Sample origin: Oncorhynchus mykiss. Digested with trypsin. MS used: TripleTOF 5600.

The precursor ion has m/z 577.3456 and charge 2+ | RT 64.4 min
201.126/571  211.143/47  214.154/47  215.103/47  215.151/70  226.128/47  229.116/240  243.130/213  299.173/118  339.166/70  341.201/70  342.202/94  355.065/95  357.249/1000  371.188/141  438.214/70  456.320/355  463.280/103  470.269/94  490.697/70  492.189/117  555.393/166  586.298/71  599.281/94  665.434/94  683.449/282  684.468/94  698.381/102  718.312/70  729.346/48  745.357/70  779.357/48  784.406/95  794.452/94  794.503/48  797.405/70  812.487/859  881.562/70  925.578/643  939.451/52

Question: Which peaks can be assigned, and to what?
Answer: 357.249 (y3); 456.320 (y4); 555.393 (y5); 683.449 (y6); 812.487 (y7); 925.578 (y8); 229.116 (b2); 342.202 (b3); 698.381 (b6); 201.126 (a2); 211.143 (internal-PL)

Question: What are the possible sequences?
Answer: DILEQVVPLK (secure)

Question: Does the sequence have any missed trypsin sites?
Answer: None.